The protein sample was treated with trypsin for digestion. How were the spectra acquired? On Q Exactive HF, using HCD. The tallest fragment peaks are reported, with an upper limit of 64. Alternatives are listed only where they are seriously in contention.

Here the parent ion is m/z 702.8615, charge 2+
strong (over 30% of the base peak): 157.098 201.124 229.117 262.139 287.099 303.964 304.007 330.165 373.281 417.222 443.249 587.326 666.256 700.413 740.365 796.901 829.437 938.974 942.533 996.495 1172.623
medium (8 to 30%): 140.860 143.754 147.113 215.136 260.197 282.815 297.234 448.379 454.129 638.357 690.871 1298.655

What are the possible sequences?
TMTELEIAVNQR - 99%

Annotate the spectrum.
417.22 is y(3) | 587.33 is y(5) | 700.41 is y(6) | 829.44 is y(7) | 942.53 is y(8) | 1172.62 is y(10)